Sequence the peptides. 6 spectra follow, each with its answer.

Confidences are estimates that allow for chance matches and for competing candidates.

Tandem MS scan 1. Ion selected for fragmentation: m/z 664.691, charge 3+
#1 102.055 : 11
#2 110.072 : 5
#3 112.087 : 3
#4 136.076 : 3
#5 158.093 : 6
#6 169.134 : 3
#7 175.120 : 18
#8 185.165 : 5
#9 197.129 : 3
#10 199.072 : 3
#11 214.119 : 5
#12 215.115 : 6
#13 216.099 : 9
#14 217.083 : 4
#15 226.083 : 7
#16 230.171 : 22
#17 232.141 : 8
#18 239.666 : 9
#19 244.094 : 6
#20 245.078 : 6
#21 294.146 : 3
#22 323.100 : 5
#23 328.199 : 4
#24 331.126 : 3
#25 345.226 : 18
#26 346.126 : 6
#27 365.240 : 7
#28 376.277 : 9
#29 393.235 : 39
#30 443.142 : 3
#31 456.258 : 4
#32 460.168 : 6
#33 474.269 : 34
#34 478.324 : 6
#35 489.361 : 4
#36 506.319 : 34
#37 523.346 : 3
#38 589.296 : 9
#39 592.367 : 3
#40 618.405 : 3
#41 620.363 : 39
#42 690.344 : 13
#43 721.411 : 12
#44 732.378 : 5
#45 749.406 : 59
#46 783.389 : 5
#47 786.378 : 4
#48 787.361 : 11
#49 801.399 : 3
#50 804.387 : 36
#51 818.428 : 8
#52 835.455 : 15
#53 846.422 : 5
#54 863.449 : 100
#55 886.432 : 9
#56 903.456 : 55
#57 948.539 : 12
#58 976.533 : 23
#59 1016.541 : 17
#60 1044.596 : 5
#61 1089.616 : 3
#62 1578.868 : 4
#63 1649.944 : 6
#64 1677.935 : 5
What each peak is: y1 175.120, y2 232.141, y3 345.226, y4 474.269, y5 589.296, y6 690.344, y7 804.387, y8 903.456, y9 1016.541, b1 393.235, b2 506.319, b3 620.363, b4 749.406, b5 863.449, b6 976.533, b7 1089.616, y1-NH3 158.093, y2-NH3 215.115, y3-NH3 328.199, y4-H2O 456.258, y7-H2O 786.378, y7-NH3 787.361, y8-NH3 886.432, b4-NH3 732.378, b5-NH3 846.422, a1 365.240, a2 478.324, a3 592.367, a4 721.411, a5 835.455, a6 948.539, int. TD-H2O 199.072, int. VN 214.119, int. NT 216.099, int. TD 217.083, int. NE-H2O 226.083, int. NE 244.094, int. DE 245.078, int. NTD 331.126, int. TDE 346.126, int. NTDE 460.168, Imm-E 102.055, Imm-R-NH3 112.087, Imm-Y 136.076, intact tag 230.171
Proposed sequence: (+229.16)-YINENLIVNTDELGR
Reliability: 0.99
Not ruled out: none in contention
Modified residues: a TMT 6/10/11-plex tag on the N-terminus
Molecular formula: C84[13C]4H143N22[15N]O29
Share of listed intensity explained: 89%
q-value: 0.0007
Protein's organism: Homo sapiens
Measured neutral mass: 1991.051 Da
Order not shown by the fragments: none

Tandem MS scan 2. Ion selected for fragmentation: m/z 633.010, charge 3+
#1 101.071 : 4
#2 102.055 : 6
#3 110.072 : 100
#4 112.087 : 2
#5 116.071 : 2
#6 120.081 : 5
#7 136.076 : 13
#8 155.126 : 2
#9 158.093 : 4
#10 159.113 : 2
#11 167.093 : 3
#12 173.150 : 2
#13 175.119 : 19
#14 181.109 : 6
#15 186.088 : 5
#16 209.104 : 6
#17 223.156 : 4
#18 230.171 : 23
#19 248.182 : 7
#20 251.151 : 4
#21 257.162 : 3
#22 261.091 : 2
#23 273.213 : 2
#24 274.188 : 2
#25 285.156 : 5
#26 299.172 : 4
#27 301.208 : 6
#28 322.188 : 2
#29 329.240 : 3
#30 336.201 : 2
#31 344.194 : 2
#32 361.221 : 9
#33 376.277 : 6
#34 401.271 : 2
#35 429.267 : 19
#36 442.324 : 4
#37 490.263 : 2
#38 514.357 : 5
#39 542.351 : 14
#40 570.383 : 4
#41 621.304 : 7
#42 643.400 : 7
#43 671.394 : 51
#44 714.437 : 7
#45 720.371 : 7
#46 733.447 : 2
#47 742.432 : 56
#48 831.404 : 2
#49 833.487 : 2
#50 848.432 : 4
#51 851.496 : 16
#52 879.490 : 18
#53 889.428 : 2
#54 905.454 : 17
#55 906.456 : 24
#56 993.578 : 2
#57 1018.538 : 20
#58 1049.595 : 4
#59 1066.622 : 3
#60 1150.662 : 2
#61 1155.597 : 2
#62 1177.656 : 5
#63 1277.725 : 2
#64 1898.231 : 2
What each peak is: y1 175.119, y2 274.188, y3 361.221, y4 490.263, y5 621.304, y6 720.371, y7 848.432, y8 905.454, y9 1018.538, y10 1155.597, b1 301.208, b2 429.267, b3 542.351, b4 671.394, b5 742.432, b6 879.490, b8 1049.595, b9 1177.656, y1-NH3 158.093, y2-NH3 257.162, y3-NH3 344.194, y7-NH3 831.404, a1 273.213, a2 401.271, a3 514.357, a4 643.400, a5 714.437, a6 851.496, int. AH-CO 181.109, int. GQ 186.088, int. AH 209.104, int. HL-CO 223.156, int. HL 251.151, int. ME 261.091, int. GQV 285.156, int. LGQ 299.172, int. AHL 322.188, Imm-Q 101.071, Imm-E 102.055, Imm-H 110.072, Imm-R-NH3 112.087, intact tag 230.171
Proposed sequence: (+229.16)-AQLEAHLGQVMESVR
Reliability: 0.99
Not ruled out: none in contention
Modified residues: a TMT 6/10/11-plex tag on the N-terminus
Molecular formula: C78[13C]4H138N23[15N]O25S
Share of listed intensity explained: 83%
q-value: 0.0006
Protein's organism: Homo sapiens
Measured neutral mass: 1896.008 Da
Order not shown by the fragments: none

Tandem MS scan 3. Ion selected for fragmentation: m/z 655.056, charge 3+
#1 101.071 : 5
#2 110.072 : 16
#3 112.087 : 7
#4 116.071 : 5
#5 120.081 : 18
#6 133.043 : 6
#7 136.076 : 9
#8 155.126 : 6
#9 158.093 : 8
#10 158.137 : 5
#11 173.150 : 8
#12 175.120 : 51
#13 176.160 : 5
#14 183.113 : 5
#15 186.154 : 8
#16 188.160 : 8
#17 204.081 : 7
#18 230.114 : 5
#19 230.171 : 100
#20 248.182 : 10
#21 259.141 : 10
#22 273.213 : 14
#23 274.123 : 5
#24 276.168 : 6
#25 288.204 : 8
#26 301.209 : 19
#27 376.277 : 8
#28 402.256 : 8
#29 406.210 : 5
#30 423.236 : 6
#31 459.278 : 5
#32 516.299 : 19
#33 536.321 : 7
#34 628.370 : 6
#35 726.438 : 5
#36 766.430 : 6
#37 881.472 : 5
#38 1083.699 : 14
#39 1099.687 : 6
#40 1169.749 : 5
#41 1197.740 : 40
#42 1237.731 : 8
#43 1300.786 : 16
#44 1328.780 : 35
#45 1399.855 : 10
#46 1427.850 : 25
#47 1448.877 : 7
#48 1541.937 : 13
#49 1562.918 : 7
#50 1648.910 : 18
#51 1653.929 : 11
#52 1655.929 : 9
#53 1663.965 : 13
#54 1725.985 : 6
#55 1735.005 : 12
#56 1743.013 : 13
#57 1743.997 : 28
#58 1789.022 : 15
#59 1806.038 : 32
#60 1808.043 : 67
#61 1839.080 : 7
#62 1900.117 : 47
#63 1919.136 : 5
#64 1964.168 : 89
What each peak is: y1 175.120, y2 276.168, y3 423.236, y4 536.321, y6 766.430, y8 1237.731, b1 301.209, b2 402.256, b3 459.278, b4 516.299, b6 726.438, b7 1083.699, b8 1197.740, b9 1328.780, b10 1427.850, y1-NH3 158.093, y2-NH3 259.141, y3-NH3 406.210, a1 273.213, a8 1169.749, a9 1300.786, a10 1399.855, Imm-R-NH3 112.087, Imm-F 120.081, intact tag 230.171
Proposed sequence: (+229.16)-ATGGPLK(+229.16)NMVLFTR
Reliability: 0.99
Not ruled out: none in contention
Modified residues: a TMT 6/10/11-plex tag on the N-terminus and a TMT 6/10/11-plex tag on K7
Molecular formula: C83[13C]8H153N21[15N]2O22S
Share of listed intensity explained: 45%
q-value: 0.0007
Protein's organism: Homo sapiens
Measured neutral mass: 1962.146 Da
Order not shown by the fragments: P5-L6

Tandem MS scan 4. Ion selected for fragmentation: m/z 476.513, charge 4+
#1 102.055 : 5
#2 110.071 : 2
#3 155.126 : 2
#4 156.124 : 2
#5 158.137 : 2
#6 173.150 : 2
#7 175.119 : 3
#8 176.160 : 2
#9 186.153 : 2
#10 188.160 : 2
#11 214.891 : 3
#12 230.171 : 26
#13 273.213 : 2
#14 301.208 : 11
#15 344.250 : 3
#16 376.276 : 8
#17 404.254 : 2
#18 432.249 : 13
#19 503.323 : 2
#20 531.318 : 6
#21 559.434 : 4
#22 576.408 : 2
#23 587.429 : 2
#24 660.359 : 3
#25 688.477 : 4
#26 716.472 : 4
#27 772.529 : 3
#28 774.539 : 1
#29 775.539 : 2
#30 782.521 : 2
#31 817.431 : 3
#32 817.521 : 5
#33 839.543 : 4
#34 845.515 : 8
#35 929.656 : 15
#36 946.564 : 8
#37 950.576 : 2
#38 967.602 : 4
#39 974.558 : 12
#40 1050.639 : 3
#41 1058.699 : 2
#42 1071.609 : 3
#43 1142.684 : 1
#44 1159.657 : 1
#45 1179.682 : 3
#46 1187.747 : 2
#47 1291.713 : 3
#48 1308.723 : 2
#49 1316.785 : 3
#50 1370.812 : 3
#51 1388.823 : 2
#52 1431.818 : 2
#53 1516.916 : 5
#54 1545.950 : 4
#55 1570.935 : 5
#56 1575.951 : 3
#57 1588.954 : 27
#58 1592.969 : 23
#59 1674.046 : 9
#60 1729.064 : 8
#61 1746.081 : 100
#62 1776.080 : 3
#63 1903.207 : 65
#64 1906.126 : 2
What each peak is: y1 175.119, y4 782.521, y5 839.543, y6 967.602, b1 301.208, b2 432.249, b3 531.318, b4 660.359, y6-NH3 950.576, y7-CH4SO 1050.639, y8-CH4SO 1179.682, y9-CH4SO 1308.723, a1 273.213, a2 404.254, a3 503.323, Imm-E 102.055, Imm-H 110.071, intact tag 230.171
Proposed sequence: (+229.16)-AMVEEM(+15.99)QGHLK(+229.16)R
Reliability: 0.90
Not ruled out: none in contention
Modified residues: a TMT 6/10/11-plex tag on the N-terminus, oxidation on M6 and a TMT 6/10/11-plex tag on K11
Molecular formula: C75[13C]8H141N21[15N]2O23S2
Share of listed intensity explained: 20%
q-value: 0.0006
Protein's organism: Homo sapiens
Measured neutral mass: 1902.023 Da
Order not shown by the fragments: E5-M6, H9-K11

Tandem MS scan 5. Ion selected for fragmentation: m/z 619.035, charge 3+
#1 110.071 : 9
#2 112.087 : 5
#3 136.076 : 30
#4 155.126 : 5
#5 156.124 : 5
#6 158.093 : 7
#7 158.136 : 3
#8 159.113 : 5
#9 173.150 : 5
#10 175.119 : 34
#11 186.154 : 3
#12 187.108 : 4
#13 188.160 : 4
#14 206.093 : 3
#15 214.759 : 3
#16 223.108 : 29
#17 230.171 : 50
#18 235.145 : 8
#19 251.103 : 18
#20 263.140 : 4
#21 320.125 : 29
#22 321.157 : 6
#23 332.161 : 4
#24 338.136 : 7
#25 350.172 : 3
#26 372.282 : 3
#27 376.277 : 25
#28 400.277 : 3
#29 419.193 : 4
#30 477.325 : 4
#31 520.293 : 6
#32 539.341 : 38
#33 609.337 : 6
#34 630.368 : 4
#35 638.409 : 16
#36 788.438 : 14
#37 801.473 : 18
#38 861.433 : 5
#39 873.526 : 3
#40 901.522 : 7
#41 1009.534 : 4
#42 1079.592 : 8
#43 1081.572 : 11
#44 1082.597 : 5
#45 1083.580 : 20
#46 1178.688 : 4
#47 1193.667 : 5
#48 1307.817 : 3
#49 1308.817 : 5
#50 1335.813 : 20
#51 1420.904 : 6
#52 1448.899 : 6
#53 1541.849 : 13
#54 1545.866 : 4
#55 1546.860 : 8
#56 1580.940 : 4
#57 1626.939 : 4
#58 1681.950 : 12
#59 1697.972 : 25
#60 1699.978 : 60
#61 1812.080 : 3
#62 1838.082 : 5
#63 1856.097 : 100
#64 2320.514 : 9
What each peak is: y1 175.119, y4 520.293, b5 1335.813, b6 1448.899, y1-NH3 158.093, a5 1307.817, a6 1420.904, Imm-R-NH3 112.087, intact tag 230.171, a5 M+1 1308.817
Proposed sequence: (+229.16)-K(+229.16)K(+229.16)MMEIMTR
Reliability: 0.90
Not ruled out: none in contention
Modified residues: a TMT 6/10/11-plex tag on the N-terminus, a TMT 6/10/11-plex tag on K1 and a TMT 6/10/11-plex tag on K2
Molecular formula: C72[13C]12H150N17[15N]3O19S3
Share of listed intensity explained: 18%
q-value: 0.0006
Protein's organism: Homo sapiens
Measured neutral mass: 1854.083 Da
Order not shown by the fragments: K1-E5, M7-T8

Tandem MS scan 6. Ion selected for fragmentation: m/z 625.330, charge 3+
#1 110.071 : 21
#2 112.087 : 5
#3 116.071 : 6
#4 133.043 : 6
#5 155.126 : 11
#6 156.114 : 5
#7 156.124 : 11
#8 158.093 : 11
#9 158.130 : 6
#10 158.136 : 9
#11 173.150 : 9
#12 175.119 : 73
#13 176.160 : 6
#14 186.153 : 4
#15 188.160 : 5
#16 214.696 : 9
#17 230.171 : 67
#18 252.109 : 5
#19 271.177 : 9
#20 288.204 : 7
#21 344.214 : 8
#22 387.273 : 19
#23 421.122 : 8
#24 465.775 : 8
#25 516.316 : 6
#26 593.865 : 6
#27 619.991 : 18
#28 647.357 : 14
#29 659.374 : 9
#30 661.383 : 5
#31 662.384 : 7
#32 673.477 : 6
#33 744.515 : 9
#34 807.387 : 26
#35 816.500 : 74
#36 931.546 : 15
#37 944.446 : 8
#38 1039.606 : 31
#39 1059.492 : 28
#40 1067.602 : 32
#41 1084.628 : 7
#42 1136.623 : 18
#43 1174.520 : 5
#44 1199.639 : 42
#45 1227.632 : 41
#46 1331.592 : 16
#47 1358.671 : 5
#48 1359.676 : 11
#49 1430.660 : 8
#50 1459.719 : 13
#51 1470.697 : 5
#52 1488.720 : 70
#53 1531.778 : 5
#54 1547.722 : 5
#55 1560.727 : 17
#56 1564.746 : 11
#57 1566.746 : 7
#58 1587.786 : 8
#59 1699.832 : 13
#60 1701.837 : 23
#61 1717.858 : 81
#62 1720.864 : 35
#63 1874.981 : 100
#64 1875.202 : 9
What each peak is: y1 175.119, y2 288.204, y3 387.273, y4 516.316, y5 647.357, y6 807.387, y7 944.446, b1 344.214, b3 816.500, b4²⁺ 465.775, b5 1067.602, b6 1227.632, b7 1358.671, y1-NH3 158.093, y2-NH3 271.177, b8-NH3 1470.697, a2 673.477, a5 1039.606, a6 1199.639, int. C(+57.02)ME 421.122, Imm-H 110.071, Imm-R-NH3 112.087, Imm-C(cam) 133.043, intact tag 230.171
Proposed sequence: (+229.16)-NK(+229.16)DNHC(+57.02)MEVIR
Reliability: 0.99
Not ruled out: none in contention
Modified residues: a TMT 6/10/11-plex tag on the N-terminus, a TMT 6/10/11-plex tag on K2 and carbamidomethylation on C6
Molecular formula: C72[13C]8H134N22[15N]2O23S2
Share of listed intensity explained: 45%
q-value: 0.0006
Measured neutral mass: 1872.968 Da
Order not shown by the fragments: K2-D3

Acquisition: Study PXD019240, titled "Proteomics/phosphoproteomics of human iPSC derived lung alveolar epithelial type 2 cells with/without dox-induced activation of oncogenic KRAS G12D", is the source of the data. organism=Homo sapiens. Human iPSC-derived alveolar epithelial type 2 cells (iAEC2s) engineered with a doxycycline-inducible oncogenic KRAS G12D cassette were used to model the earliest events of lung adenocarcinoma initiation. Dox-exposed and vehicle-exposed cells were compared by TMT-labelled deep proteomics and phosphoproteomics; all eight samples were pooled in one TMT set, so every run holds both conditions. Tryptic digestion, TMT 10-plex labelling of eight samples, pooling, basic reversed-phase HPLC into 12 fractions; each fraction analysed directly for proteome and after phosphopeptide enrichment; HCD on Q Exactive HF-X; MaxQuant/Andromeda peak lists. Protein cleavage by trypsin. Mass spectrometer used: Q Exactive HF-X. Note that fragments of known charge are reported as if singly charged.